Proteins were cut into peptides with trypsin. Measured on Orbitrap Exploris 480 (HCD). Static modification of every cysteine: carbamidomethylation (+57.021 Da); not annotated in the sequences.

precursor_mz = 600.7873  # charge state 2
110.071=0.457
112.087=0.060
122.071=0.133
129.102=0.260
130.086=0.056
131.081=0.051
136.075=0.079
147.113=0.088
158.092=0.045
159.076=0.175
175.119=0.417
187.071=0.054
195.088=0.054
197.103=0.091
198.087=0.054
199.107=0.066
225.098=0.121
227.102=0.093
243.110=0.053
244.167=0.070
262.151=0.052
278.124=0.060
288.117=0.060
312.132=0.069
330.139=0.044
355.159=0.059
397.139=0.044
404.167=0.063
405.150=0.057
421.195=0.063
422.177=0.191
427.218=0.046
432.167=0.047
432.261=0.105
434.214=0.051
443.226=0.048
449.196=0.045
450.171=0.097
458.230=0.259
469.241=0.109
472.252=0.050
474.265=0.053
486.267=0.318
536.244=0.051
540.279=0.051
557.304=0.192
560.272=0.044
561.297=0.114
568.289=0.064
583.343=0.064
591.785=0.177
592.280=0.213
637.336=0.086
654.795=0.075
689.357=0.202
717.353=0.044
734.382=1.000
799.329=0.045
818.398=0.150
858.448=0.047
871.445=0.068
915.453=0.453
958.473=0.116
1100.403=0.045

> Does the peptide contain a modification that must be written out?
No, none.

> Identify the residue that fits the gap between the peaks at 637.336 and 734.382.
The separation is 97.046, consistent with proline (P) at residue mass 97.053.

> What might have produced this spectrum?
1. QNSHPYLADR: 0.90

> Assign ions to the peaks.
110.071 [Imm-H]; 112.087 [Imm-R-NH3]; 136.075 [Imm-Y]; 158.092 [y1-NH3]; 175.119 [y1]; 187.071 [internal AD]; 225.098 [b2-H2O]; 243.110 [b2]; 312.132 [b3-H2O]; 330.139 [b3]; 355.159 [b6-H2O++]; 427.218 [y7-H2O++]; 449.196 [b4-H2O]; 450.171 [b4-NH3]; 474.265 [y4]; 560.272 [internal PYLAD]; 591.785 [parent-H2O++]; 592.280 [parent-NH3++]; 637.336 [y5]; 717.353 [y6-NH3]; 734.382 [y6]; 871.445 [y7]; 958.473 [y8]
Further peaks fit a co-eluting peptide: TGEPEQEAVSR, 2+, precursor 601.78. Ions: 159.076 [b2]; 262.151 [y2]; 288.117 [b3]; 561.297 [y5]; 689.357 [y6]; 818.398 [y7]; 915.453 [y8]